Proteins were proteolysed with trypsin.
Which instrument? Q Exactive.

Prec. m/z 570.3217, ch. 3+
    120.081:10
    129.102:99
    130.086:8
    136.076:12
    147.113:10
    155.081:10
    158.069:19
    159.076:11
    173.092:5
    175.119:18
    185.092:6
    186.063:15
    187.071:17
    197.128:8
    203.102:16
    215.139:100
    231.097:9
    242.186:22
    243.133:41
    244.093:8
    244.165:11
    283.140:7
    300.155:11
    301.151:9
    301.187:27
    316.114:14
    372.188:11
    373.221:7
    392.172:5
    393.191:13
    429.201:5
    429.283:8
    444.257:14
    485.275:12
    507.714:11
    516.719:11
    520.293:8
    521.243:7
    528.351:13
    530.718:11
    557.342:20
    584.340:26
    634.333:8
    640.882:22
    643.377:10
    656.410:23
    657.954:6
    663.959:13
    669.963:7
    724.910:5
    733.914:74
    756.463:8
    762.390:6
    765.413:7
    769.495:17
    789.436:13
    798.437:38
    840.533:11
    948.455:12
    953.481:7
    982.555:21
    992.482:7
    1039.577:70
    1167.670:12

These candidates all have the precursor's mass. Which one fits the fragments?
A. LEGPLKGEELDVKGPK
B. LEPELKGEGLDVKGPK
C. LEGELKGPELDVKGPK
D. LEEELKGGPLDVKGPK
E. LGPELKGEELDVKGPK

C = LEGELKGPELDVKGPK.

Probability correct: 0.99
Fragment matches: 129.102 (y1-H2O+) | 130.086 (y1-NH3+) | 147.113 (y1+) | 155.081 (internal GP) | 159.076 (internal EG-CO) | 187.071 (internal EG) | 215.139 (a2+) | 242.186 (internal LK) | 243.133 (b2+) | 244.165 (y2+) | 300.155 (b3+) | 301.187 (y3+) | 316.114 (internal EGE) | 429.201 (b4+) | 429.283 (y4+) | 520.293 (y10++) | 528.351 (y5+) | 584.340 (y11++) | 640.882 (y12++) | 643.377 (y6+) | 724.910 (y14-H2O++) | 733.914 (y14++) | 756.463 (y7+) | 789.436 (y15-H2O++) | 798.437 (y15++) | 982.555 (y9+) | 1039.577 (y10+) | 1167.670 (y11+)